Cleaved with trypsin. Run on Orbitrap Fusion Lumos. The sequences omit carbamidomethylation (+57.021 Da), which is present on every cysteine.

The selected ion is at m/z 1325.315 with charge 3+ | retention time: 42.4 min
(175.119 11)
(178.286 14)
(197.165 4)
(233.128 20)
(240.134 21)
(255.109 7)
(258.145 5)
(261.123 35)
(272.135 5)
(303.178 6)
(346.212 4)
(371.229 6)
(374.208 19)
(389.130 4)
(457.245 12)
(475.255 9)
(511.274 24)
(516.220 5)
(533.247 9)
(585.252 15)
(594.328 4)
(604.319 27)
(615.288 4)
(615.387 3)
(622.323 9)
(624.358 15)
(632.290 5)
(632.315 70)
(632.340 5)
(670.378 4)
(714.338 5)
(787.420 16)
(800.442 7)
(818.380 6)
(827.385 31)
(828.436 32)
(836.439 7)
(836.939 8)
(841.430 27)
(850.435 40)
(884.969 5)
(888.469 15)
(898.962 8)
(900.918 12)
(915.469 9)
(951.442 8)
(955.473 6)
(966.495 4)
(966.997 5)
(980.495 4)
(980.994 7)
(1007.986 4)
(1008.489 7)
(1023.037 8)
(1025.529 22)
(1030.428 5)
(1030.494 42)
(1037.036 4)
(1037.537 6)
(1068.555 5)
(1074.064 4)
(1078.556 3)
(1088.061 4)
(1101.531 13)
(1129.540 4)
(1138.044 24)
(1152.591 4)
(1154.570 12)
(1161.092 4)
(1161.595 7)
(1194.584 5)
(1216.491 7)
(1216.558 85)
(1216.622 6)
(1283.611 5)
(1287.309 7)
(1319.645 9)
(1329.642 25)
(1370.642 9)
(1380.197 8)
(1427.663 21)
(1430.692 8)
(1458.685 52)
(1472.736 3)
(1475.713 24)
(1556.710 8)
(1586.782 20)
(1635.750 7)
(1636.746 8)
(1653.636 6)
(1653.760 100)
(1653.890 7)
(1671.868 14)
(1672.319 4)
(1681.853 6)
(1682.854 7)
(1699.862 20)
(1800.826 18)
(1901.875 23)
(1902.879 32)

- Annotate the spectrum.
  - y1 +R, 175.119
- y2 +Q, 303.178
- y4 +HA, 511.274
- y5 +L, 624.358
- y6 +Y, 787.420
- y7 +T, 888.469
- y8 +H, 1025.529
- y9 +E, 1154.570
- y10 +E, 1283.611
- y11 +S, 1370.642
- y12 +G, 1427.663
- y12^2, 714.338
- y13 +E, 1556.710
- y14 +P, 1653.760
- y14^2, 827.385
- y15 +F, 1800.826
- y15^2, 900.918
- y16 +T, 1901.875
- y16^2, 951.442
- y17^2 +I, 1007.986
- y19^2 +PY, 1138.044
- y20^2 +L, 1194.584
- y25^2, 1472.736
- b2 +DR, 272.135
- b4 +FN, 533.247
- b5 +V, 632.315
- b7 +PV, 828.436
- b8 +S, 915.469
- b9 +D, 1030.494
- b10 +A, 1101.531
- b11 +D, 1216.558
- b12 +I, 1329.642
- b13 +E, 1458.685
- b14 +K, 1586.782
- b15 +L, 1699.862
- b15^2, 850.435
- b16^2 +P, 898.962
- b17^2 +Y, 980.495
- b18^2 +I, 1037.036
- b20^2 +TF, 1161.092
- y14-18, 1635.750
- y14-17, 1636.746
- y14-18^2, 818.380
- b2-17, 255.109
- b4-17, 516.220
- b5-17, 615.288
- b15-18, 1681.853
- b15-18^2, 841.430
- b19-18^2, 1078.556
- b20-17^2, 1152.591
- a5, 604.319
- a7, 800.442
- a13, 1430.692
- a15, 1671.868
- precursor-17^3, 1319.645
- internal PY-28, 233.128
- internal EK-18, 240.134
- internal EK, 258.145
- internal PY, 261.123
- internal IEK, 371.229
- internal LPY, 374.208
- internal SDAD, 389.130
- internal PYIT, 475.255
- internal PVSDAD, 585.252
- internal PYITF, 622.323
- b17^2 13C, 980.994
- y17^2 13C, 1008.489
- b18^2 13C, 1037.537
- b20^2 13C, 1161.595
- b15-18 13C, 1682.854
- y16 13C, 1902.879

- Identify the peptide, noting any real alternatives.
  DRFNVPVSDADIEKLPYITFPEGSEEHTYLHAQR
Estimated confidence: confident

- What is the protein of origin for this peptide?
  Pyruvate dehydrogenase E1 component (aceE, P0AFG9), residues 423 to 456.

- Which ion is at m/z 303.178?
  The peak at m/z 303.178 is assigned to y2, which represents the last 2 residues (QR), charge 1+.

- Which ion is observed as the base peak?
  m/z 1653.760 = y14; the last 14 residues (PEGSEEHTYLHAQR), charge 1+.